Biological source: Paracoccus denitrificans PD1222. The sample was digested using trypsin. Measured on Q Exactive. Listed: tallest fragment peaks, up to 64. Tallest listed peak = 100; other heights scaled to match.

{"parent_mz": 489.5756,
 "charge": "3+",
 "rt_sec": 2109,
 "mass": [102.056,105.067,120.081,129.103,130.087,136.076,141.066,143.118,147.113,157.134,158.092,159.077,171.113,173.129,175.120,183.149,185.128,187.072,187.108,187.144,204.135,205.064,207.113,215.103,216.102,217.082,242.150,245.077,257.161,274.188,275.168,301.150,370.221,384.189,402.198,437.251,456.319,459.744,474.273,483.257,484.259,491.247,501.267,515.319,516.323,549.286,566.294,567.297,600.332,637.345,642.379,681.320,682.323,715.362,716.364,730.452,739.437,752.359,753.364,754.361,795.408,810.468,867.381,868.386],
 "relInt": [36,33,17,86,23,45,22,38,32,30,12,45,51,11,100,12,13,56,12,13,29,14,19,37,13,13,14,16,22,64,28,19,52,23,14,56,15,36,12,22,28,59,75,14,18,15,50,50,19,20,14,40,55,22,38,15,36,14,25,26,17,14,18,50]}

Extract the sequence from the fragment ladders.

Precursor record: m/z 489.5756 | charge 3+ | neutral mass 1465.705 Da.

With water plus a proton (19.018) as the starting point, the y ladder from the C-terminus reads:
y1 175.120: +156.102 = R
y2 274.188: +99.068 = V
y3 437.251: +163.063 = Y
y4 566.294: +129.043 = E
y5 681.320: +115.026 = D
y6 752.359: +71.039 = A
y7 867.381: +115.022 = D
Between the last y ion and the whole peptide (MH+): 599.33 = a stretch that the mass alone does not identify

In the b series, reading runs from the N-terminus and begins at a proton (1.007):
b 301.150: +300.143 = a stretch that the mass alone does not identify
b 402.198: +101.048 = T
b 501.267: +99.069 = V
b 600.332: +99.065 = V
b 715.362: +115.030 = D

Partial sequence: (300.143 Da)TVVDADEYVR.

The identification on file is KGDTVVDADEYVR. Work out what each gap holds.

Gap 300.143 -> KGD (300.143)
Calculated mass 1465.705 Da; observed 1465.705 Da.

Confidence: 99%
Assignments: 102.056 = imm E, 136.076 = imm Y, 158.092 = y1-NH3, 175.120 = y1, 257.161 = y2-NH3, 274.188 = y2, 301.150 = b3, 384.189 = b4-H2O, 402.198 = b4, 437.251 = y3, 483.257 = b5-H2O, 501.267 = b5, 566.294 = y4, 600.332 = b6, 681.320 = y5, 715.362 = b7, 752.359 = y6, 867.381 = y7